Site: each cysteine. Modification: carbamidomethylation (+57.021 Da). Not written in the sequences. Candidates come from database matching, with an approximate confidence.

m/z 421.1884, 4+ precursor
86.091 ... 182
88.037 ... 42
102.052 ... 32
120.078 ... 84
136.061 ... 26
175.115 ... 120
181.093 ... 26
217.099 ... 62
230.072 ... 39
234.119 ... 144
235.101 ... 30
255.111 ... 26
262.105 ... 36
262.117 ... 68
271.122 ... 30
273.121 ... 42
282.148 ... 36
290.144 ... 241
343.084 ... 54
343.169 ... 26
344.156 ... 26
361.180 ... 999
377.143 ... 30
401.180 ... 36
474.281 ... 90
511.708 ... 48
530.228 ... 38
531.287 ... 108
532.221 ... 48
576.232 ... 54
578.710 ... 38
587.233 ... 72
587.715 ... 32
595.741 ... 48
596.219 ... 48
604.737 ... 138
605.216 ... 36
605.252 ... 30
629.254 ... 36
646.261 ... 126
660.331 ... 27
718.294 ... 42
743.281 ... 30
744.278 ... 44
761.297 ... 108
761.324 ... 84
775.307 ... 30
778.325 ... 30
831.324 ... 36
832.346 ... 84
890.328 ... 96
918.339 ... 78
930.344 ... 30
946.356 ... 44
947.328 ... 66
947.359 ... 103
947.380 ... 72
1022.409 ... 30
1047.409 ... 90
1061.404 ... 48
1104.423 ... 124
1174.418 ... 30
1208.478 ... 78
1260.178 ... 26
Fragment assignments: y2 at 290.144 | y3 at 361.180 | y3++ at 181.093 | y5 at 531.287 | y6 at 660.331 | b2 at 262.117 | b3 at 377.143 | b6 at 778.325 | b8 at 1022.409 | b8++ at 511.708 | b9++ at 576.232 | b10 at 1208.478 | b10++ at 604.737 | y2-NH3 at 273.121 | y3-H2O at 343.169 | y3-NH3 at 344.156 | b6-NH3 at 761.297 | b10-H2O++ at 595.741 | b10-NH3++ at 596.219 | a2 at 234.119 | internal RED at 401.180 | internal MRED at 532.221
Call: NFDNMREDEGLADR
Probability correct: 0.99
Competing matches: none in contention
Formula: C67H104N22O27S
Bond coverage: 8 of 13
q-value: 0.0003
Protein match: Alkyl hydroperoxide reductase C (ahpC, P0AE10)
Organism: Escherichia coli

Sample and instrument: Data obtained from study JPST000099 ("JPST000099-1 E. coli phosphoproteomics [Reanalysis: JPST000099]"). Source organism: Escherichia coli. Conditions of this sample: extract: phosphopeptide enrichment. Proteolysis: trypsin. The instrument used was TripleTOF 5600.